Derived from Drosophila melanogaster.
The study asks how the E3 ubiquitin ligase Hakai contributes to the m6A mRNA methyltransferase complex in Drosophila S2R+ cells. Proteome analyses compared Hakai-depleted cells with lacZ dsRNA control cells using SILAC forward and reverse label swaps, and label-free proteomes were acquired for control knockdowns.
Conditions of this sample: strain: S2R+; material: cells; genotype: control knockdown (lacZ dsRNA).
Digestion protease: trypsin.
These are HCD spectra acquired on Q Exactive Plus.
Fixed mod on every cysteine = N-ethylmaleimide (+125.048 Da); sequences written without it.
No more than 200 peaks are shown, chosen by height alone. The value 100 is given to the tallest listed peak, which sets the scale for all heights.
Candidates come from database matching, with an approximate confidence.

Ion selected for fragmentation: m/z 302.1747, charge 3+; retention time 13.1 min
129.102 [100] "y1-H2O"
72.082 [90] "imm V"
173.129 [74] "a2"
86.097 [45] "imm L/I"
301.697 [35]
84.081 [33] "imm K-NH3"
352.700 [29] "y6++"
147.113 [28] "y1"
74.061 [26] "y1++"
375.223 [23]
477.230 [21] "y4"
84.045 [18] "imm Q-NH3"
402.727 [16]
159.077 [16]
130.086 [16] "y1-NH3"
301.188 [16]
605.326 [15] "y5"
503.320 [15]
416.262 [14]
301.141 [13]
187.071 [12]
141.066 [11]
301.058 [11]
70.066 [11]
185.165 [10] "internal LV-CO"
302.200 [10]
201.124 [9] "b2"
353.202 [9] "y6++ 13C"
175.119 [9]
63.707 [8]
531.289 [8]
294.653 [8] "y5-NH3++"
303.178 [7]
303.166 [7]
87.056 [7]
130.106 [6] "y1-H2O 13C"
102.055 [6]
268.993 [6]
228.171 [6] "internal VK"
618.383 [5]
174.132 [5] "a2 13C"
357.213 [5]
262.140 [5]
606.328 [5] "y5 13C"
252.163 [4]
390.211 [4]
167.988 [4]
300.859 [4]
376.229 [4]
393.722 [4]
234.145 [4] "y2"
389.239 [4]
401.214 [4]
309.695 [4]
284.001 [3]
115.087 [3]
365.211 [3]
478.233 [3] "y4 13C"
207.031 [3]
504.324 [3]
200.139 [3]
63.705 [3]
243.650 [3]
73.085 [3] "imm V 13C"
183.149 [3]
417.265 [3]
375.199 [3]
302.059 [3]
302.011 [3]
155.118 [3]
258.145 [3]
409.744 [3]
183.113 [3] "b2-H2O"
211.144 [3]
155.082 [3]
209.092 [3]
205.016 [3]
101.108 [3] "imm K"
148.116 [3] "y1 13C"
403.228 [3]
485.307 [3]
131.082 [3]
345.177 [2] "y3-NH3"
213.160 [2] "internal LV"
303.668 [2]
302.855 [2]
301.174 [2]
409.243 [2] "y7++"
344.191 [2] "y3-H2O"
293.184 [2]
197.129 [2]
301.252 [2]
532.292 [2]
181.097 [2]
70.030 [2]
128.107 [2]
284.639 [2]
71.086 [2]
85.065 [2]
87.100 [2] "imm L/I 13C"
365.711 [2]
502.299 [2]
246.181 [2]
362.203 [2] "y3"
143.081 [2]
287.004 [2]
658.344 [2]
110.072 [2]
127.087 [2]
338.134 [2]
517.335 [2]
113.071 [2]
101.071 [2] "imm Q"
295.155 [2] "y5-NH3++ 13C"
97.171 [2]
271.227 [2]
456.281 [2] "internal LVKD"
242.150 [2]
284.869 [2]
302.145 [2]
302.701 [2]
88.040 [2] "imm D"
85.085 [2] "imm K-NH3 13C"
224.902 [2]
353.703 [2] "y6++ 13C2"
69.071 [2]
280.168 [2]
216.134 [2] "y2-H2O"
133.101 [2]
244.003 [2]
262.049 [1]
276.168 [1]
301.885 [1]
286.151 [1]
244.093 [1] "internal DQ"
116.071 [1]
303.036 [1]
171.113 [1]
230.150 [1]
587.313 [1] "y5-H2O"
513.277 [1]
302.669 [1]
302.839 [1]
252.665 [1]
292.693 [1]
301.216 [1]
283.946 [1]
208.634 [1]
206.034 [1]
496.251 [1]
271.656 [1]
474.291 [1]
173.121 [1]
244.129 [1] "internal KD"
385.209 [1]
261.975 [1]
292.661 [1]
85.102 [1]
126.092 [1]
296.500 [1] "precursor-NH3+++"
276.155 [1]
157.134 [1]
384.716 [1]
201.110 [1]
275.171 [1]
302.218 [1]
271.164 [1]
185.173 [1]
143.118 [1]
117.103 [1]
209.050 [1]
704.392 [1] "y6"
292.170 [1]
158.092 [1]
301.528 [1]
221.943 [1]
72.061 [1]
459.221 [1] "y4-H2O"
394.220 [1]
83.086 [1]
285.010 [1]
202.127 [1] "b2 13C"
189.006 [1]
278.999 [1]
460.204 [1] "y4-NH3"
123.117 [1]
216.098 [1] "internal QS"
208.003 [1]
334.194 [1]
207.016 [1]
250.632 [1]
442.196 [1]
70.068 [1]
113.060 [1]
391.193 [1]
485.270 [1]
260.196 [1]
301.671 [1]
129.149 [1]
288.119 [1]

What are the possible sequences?
SLVKDQSK 99%